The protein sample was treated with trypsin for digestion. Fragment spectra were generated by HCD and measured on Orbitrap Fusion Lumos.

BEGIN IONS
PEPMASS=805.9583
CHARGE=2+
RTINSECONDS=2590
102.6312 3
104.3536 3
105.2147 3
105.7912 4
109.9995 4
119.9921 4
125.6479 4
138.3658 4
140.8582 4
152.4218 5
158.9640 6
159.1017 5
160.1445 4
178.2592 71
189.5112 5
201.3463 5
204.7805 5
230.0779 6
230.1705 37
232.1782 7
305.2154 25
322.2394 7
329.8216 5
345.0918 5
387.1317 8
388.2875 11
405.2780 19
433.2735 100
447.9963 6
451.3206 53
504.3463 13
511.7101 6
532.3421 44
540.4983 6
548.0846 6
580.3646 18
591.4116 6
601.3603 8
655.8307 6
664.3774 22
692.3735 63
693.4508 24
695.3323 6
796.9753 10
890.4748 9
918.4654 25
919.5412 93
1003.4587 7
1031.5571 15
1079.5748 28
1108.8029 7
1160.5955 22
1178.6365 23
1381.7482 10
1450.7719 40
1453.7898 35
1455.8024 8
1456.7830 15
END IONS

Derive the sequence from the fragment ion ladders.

The uncharged mass of the precursor at m/z 805.9583 (2+) is 1609.902 Da.

y series, read from the C-terminus, starting from water plus a proton (19.018):
y1 451.3206: +432.3028 = K(+304.21)
y2 580.3646: +129.0440 = E
y3 693.4508: +113.0862 = L/I
y5 919.5412: +226.0904 = tentatively E + P, order unknown
y6 1079.5748: +160.0336 = C(+57.02)
y7 1178.6365: +99.0617 = V
Between the last y ion and the whole peptide (MH+): 432.27 = Q with the terminal +304.21

Here is the b series, read from the N-terminus and starting from a proton (1.007):
b1 433.2735: +432.2662 = Q with the terminal +304.21
b2 532.3421: +99.0686 = V
b3 692.3735: +160.0314 = C(+57.02)
b5 918.4654: +226.0919 = tentatively E + P, order unknown
b6 1031.5571: +113.0917 = L/I
b7 1160.5955: +129.0384 = E
Difference between MH+ less water and the last b ion: 432.30 = K(+304.21)

These steps get as far as [+304.2071]-QVC[+57.0215]<gap 226.0919>LEK[+304.2071], leaving the gaps open. Mass does not tell L from I, so L stands for either.

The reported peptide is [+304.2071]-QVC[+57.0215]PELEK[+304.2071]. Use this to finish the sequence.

PE accounts for the 226.0919 gap (calc. 226.095).
The peptide's calculated mass is 1609.899 Da.

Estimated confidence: 0.99
Matched peaks: whole tag at 305.2154, int C[+57.0215]PE at 387.1317, a1 at 405.2780, b1 at 433.2735, y1 at 451.3206, a2 at 504.3463, b2 at 532.3421, y2 at 580.3646, a3 at 664.3774, b3 at 692.3735, y3 at 693.4508, a5 at 890.4748, b5 at 918.4654, y5 at 919.5412, b6 at 1031.5571, y6 at 1079.5748, b7 at 1160.5955, y7 at 1178.6365